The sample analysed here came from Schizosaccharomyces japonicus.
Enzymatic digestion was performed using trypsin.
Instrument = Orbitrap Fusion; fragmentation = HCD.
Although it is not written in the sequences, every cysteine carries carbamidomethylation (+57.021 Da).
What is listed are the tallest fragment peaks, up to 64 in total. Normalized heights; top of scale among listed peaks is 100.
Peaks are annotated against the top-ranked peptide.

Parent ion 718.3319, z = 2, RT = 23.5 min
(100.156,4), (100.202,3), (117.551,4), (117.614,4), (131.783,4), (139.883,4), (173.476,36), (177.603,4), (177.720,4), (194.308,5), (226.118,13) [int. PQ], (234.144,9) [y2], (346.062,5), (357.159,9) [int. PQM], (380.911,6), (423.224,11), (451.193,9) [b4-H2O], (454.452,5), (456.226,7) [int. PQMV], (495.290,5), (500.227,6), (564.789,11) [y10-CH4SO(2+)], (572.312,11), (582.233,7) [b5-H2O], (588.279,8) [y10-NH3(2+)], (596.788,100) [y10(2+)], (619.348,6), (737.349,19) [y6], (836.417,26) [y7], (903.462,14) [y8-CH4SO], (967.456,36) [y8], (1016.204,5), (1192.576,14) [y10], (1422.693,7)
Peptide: ENPQMVQM[+15.9949]VESK, 90%
Elemental formula: C58H98N16O22S2
Calculated mass: 1434.6483 Da
From protein: Nucleosome assembly protein Nap2 (nap2, B6JX16)
Position in protein: 61-72